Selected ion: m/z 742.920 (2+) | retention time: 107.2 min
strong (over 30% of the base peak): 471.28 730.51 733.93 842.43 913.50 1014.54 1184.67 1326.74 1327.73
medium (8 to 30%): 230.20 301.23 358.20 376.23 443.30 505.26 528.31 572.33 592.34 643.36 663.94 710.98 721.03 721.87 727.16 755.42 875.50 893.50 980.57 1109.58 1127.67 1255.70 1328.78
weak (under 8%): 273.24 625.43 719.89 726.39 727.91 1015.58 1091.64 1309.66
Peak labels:
376.23: y1
505.26: y2
592.34: y3
755.42: y4
842.43: y5
913.50: y6
1014.54: y7
1127.67: y8
1184.67: y9
301.23: b1
358.20: b2
471.28: b3
572.33: b4
643.36: b5
730.51: b6
893.50: b7
980.57: b8
1109.58: b9
625.43: b5-H2O
875.50: b7-H2O
1091.64: b9-H2O
273.24: a1
443.30: a3
733.93: p-H2O++
1015.58: y7 iso1
Putative peptide: [+229.1629]-AGITASYSEK[+229.1629], 99%
Mods: a TMT 6/10/11-plex tag on the N-terminus and a TMT 6/10/11-plex tag on K10
Formula: C60[13C]8H111N13[15N]2O21
Backbone bonds with an ion: 9 of 9
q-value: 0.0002
Protein: Cation-independent mannose-6-phosphate receptor (Igf2r, G3V824)
Position in protein: 1527-1536
Organism: Rattus norvegicus
Order not shown by the fragments: none

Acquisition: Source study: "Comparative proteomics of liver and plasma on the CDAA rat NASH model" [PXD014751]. Species sampled: Rattus norvegicus. Sample details: strain: Han Wistar (RjHan:WI); time: 12 weeks on diet; diet: CDAA and CSAA animals mixed in one TMT plex. The peptides result from digestion with trypsin. The instrument was Orbitrap Fusion Lumos, and the fragmentation method was CID. Expect fragment mass errors of up to 0.5 m/z.